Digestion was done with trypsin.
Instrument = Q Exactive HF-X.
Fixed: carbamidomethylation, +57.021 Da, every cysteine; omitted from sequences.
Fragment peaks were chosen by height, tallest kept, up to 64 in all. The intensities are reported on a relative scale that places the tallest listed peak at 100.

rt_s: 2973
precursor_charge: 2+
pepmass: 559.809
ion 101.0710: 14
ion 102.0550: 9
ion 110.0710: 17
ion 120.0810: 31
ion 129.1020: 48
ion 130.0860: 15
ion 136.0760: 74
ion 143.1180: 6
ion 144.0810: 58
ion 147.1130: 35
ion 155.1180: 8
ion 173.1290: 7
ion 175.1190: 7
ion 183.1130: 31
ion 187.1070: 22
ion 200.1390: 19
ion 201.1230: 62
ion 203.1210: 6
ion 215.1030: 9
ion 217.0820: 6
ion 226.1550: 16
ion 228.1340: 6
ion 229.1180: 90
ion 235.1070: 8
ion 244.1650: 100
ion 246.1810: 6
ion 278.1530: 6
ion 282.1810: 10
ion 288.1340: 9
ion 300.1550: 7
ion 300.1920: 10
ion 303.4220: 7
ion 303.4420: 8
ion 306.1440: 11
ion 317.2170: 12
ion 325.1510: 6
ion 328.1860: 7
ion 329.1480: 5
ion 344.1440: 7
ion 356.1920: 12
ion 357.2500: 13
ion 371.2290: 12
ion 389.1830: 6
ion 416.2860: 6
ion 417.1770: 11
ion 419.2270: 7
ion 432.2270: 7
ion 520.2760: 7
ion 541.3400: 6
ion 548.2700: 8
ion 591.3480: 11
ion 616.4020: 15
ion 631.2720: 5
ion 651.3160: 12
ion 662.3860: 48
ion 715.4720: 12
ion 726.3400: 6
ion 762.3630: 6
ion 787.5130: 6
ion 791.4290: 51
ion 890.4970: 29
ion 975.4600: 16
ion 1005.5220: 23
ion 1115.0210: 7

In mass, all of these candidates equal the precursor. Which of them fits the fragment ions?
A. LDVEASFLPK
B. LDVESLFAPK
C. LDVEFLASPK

A = LDVEASFLPK. b and y ions with a match: 11 for A, 8 for B and 8 for C.

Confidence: 99%
Explained peaks:
- E immonium, 102.0550
- F immonium, 120.0810
- y1-H2O, 129.1020
- y1-NH3, 130.0860
- y1, 147.1130
- int DV-CO, 187.1070
- a2, 201.1230
- int DV, 215.1030
- y2-H2O, 226.1550
- b2, 229.1180
- int SF, 235.1070
- y2, 244.1650
- int ASF-H2O, 288.1340
- int VEA, 300.1550
- a3, 300.1920
- int ASF, 306.1440
- b3, 328.1860
- int DVE, 344.1440
- y3, 357.2500
- int ASFL, 419.2270
- y5, 591.3480
- y6, 662.3860
- b7, 762.3630
- y7, 791.4290
- y8, 890.4970
- y9, 1005.5220